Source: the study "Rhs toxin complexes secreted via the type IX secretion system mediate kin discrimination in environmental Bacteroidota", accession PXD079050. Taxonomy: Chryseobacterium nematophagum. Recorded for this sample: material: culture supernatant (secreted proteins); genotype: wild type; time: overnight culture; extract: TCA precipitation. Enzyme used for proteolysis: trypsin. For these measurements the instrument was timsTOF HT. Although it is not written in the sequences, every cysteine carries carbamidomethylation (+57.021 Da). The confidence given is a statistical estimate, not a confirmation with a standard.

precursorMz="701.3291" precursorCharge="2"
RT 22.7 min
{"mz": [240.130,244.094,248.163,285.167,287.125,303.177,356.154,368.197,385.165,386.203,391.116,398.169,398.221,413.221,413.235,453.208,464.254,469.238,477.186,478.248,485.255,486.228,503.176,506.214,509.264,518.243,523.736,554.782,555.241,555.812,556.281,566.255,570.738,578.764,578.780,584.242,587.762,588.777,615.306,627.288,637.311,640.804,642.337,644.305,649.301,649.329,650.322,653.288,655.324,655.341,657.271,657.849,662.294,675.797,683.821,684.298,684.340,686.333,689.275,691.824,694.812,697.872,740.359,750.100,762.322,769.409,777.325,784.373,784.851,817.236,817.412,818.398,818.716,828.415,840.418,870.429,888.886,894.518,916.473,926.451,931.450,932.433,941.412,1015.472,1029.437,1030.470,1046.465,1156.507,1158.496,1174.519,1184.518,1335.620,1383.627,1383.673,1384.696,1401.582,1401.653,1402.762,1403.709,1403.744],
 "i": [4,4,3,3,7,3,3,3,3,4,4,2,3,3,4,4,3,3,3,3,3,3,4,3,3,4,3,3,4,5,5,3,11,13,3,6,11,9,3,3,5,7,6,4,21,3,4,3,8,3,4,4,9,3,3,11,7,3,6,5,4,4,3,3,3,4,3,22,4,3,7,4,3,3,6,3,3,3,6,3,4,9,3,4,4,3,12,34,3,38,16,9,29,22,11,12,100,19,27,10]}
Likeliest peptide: NIQDFEQNHTR
P(correct): 99%
Could also be: none
Modified residues: none; Molecular formula: C58H88N20O21; Theoretical neutral mass: 1400.6433 Da; Explained intensity: 36%; Bond coverage: 7 of 10; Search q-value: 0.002; Measured neutral mass: 1400.644 Da; Order not fixed by the main ion series: Q7-N8, H9-R11
Assignments: 1401.653 is precursor, 1174.519 is y9, 1156.507 is y9-H2O, 784.373 is y6, 578.764 is y9-H2O++, 1046.465 is y8, 587.762 is y9++, 655.324 is y5, 637.311 is y5-H2O, 644.305 is y10++, 931.450 is y7, 453.208 is b4-H2O, 555.241 is b9-NH3++, 1029.437 is y8-NH3, 509.264 is y4-H2O, 413.221 is y3, 523.736 is y8++